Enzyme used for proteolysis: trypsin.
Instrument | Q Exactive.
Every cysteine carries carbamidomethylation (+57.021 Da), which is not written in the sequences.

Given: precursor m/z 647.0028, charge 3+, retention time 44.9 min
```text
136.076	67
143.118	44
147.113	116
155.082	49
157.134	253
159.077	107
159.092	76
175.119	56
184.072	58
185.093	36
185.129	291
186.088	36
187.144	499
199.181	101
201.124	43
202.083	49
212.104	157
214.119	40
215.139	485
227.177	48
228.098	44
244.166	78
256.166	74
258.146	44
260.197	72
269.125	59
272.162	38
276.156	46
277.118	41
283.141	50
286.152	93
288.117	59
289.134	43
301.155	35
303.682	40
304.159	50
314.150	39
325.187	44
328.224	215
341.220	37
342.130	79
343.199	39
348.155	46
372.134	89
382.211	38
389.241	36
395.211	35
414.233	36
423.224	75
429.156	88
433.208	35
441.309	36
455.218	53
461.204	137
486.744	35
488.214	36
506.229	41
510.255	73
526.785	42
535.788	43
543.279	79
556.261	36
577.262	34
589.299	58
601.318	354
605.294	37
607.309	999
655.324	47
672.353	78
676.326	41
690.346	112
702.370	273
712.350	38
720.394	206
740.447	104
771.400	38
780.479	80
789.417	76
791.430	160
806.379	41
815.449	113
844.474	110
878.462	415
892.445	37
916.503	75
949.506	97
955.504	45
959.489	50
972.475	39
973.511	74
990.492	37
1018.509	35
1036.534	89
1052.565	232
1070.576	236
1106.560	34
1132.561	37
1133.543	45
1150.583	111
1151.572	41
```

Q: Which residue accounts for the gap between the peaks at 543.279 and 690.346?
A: Taking the difference yields 147.067, in agreement with phenylalanine (F), residue mass 147.068.

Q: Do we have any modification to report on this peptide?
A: No modification to report.

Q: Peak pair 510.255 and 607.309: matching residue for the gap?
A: It works out to 97.054, which fits proline (P) (residue mass 97.053).

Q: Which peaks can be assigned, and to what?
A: 147.113 -> y1 +K | 276.156 -> y2 +E | 423.224 -> y3 +F | 510.255 -> y4 +S | 607.309 -> y5 +P | 304.159 -> y5(2+) | 720.394 -> y6 +L | 791.430 -> y7 +A | 878.462 -> y8 +S | 949.506 -> y9 +A | 1036.534 -> y10 +S | 1150.583 -> y11 +N | 185.129 -> b2 +LA | 256.166 -> b3 +A | 343.199 -> b4 +S | 414.233 -> b5 +A | 543.279 -> b6 +E | 690.346 -> b7 +F | 789.417 -> b8 +V | 990.492 -> b10 +NS | 258.146 -> y2-H2O | 589.299 -> y5-H2O | 1132.561 -> y11-H2O | 1133.543 -> y11-NH3 | 325.187 -> b4-H2O | 771.400 -> b8-H2O | 972.475 -> b10-H2O | 157.134 -> a2 | 159.077 -> internal-AS | 184.072 -> internal-NS-H2O | 185.093 -> internal-PS | 202.083 -> internal-NS | 214.119 -> internal-VN | 272.162 -> internal-SAL | 277.118 -> internal-EF | 348.155 -> internal-AEF | 461.204 -> internal-PSFE

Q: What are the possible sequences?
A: LAASAEFVNSASALPSFEK
How sure: secure, 99%